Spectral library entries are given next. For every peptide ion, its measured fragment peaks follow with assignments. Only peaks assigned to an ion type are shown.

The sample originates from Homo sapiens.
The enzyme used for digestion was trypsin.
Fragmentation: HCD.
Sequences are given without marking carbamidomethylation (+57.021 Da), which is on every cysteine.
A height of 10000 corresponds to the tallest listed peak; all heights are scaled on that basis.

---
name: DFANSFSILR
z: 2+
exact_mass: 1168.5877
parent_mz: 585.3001
mzs: [120.081,175.118,186.086,202.081,219.112,235.107,245.090,263.102,288.202,316.128,334.138,352.708,401.285,409.730,488.317,517.197,635.386,704.412,722.416,818.451,819.435,836.459,889.482,890.473,907.496]
intensities: [1626,843,210,174,114,10000,172,4412,641,100,744,229,458,142,1610,124,2266,190,3452,215,1056,4939,230,1697,5923]
ion: ["F immonium","y1","internal-AN","internal-NS","internal-FA","a2","b2-H2O","b2","y2","b3-H2O","b3","y6-H2O(2+)","y3","y7-H2O(2+)","y4","b5-H2O","y5","y6-H2O","y6","y7-H2O","y7-NH3","y7","y8-H2O","y8-NH3","y8"]
Confidence: very high